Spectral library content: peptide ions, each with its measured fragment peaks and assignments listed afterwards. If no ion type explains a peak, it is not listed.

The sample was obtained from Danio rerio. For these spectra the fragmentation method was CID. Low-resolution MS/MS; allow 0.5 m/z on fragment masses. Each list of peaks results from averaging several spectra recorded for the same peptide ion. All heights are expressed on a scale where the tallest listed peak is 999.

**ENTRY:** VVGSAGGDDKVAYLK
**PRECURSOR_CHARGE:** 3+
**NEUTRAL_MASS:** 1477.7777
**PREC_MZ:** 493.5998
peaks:
[690.40, 100] <y14(2+)>; [641.00, 999] <y13(2+)>; [612.40, 35] <y12(2+)>; [568.80, 27] <y11(2+)>; [533.40, 44] <y10(2+)>; [487.60, 66] <p-18(3+)>
[418.80, 29] <y7(2+)>; [199.00, 80] <b2>; [171.00, 111] <a2>
//
Probability: 99%

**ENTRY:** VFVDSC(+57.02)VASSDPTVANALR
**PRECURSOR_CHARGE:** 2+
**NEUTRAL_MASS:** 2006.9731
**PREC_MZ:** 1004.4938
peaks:
[1834.00, 146] <b18>; [1535.80, 155] <b15>; [1464.60, 215] <b14>; [1446.80, 134] <b14-18>; [1202.80, 210] <y12 iso1>; [1201.80, 286] <y12>
[1167.60, 448] <b11>; [1131.60, 350] <y11 iso1>; [1130.60, 671] <y11>; [1052.40, 147] <b10>; [1044.60, 133] <y10 iso1>; [1043.60, 319] <y10>
[995.60, 211] <p-18(2+)>; [957.60, 322] <y9 iso1>; [956.60, 582] <y9>; [947.40, 129] <b9-18>; [878.40, 199] <b8>; [842.60, 365] <y8 iso1>
[841.60, 999] <y8>; [807.40, 179] <b7>; [643.40, 229] <y6>; [545.40, 187] <y5 iso1>; [544.40, 545] <y5>; [473.40, 181] <y4>
//
Probability: 99%